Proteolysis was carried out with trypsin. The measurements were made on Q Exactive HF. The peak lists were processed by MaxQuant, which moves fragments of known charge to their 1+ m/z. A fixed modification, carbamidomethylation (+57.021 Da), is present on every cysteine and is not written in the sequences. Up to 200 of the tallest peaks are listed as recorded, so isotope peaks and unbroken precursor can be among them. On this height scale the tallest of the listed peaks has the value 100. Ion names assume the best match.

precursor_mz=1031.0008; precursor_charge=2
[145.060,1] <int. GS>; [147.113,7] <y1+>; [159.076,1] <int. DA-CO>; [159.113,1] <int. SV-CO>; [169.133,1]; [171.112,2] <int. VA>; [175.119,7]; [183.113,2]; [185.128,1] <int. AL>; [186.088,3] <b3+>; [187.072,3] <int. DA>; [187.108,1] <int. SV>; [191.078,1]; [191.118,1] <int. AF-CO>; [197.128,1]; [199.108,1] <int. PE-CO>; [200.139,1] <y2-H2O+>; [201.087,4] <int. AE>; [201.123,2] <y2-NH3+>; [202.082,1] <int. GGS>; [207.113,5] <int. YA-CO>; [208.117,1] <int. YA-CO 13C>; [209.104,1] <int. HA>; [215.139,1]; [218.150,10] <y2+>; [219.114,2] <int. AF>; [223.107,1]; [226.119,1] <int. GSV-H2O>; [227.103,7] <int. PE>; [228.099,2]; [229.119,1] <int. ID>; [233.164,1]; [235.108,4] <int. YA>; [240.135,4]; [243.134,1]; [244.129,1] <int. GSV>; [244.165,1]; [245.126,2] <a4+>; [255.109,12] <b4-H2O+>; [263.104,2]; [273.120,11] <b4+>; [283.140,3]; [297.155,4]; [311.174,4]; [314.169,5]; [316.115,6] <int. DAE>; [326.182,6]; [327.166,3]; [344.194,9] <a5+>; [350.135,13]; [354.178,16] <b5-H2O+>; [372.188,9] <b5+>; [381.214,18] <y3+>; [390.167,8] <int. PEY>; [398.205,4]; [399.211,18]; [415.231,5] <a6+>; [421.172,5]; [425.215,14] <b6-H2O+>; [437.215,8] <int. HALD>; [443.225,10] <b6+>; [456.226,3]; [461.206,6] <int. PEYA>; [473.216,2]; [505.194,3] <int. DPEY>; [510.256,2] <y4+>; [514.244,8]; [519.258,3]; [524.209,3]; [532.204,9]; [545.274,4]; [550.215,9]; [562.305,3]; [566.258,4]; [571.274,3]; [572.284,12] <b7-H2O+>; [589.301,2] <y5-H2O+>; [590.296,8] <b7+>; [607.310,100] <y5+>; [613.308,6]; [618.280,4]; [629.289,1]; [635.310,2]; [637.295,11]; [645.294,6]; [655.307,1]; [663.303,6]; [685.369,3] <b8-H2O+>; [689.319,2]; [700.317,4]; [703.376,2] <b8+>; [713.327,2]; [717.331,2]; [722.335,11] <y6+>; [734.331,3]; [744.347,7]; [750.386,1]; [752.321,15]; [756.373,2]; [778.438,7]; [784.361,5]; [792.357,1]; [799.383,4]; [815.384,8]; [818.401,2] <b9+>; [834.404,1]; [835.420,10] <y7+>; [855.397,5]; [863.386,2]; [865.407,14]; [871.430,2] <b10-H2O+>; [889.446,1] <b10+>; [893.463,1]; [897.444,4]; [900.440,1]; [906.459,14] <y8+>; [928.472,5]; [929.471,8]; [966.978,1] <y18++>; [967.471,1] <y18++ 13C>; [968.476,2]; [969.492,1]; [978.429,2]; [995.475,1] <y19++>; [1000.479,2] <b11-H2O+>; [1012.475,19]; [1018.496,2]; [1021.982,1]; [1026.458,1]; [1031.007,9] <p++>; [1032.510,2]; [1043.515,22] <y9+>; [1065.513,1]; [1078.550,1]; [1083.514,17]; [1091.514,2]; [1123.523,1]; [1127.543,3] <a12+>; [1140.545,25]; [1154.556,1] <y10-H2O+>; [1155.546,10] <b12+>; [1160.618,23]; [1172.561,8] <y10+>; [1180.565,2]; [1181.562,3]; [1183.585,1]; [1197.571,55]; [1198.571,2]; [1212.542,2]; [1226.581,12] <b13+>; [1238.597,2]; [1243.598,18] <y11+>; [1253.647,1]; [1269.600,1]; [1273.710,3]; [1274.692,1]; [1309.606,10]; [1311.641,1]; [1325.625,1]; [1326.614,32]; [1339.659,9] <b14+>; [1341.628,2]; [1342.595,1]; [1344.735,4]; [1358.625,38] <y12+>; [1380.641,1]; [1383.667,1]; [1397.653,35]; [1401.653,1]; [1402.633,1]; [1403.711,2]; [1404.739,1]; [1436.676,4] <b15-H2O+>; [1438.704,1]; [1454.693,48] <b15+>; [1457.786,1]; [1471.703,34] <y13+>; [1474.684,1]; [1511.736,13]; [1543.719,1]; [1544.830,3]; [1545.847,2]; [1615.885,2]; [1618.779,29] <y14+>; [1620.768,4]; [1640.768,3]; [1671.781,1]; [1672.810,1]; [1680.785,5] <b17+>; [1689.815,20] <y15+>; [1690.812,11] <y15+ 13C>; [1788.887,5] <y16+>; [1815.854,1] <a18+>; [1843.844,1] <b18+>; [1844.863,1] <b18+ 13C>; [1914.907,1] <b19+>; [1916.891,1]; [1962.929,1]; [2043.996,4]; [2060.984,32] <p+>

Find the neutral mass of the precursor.
(m/z − 1.00728) × 2 = 2059.987 Da.

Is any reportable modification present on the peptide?
No, there is none to report.

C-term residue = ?
K (lysine).

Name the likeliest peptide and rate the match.
1. AGGSVAFIDAEHALDPEYAK (0.99)

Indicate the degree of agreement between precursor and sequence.
Error in ppm: +1.0 (calculated m/z 1030.9998).

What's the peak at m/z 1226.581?
mz=1226.581; ion=b13+; description=the first 13 residues (AGGSVAFIDAEHA), charge 1+

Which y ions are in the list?
y1, y2, y3, y4, y5, y6, y7, y8, y9, y10, y11, y12, y13, y14, y15, y16, y18 and y19.

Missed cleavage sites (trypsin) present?
Missed sites: 0.